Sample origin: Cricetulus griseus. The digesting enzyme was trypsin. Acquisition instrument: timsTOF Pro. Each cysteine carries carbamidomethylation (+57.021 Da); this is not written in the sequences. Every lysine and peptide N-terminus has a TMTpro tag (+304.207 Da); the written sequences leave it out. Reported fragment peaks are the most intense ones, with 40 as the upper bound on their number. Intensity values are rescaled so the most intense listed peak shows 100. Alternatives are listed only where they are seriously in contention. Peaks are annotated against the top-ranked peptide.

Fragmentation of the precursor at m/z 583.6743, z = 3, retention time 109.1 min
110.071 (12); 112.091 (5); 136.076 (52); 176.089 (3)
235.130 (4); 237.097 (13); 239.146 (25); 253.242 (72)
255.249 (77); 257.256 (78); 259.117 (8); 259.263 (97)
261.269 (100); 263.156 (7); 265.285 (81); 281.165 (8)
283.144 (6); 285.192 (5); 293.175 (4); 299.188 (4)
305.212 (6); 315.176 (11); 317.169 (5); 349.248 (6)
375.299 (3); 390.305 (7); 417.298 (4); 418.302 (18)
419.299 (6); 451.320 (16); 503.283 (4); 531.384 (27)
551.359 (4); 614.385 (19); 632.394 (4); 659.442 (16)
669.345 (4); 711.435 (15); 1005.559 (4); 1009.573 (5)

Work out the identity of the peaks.
imm Y = 136.076; a1 = 390.305; b1 = 418.302; y1 = 451.320; b2 = 531.384; y2 = 614.385; b3 = 659.442; y3 = 711.435

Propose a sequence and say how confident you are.
ILQYSEPYK
Probability correct: 99%

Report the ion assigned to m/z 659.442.
It is b3 at m/z 659.442: the first 3 residues (ILQ), charge 1+.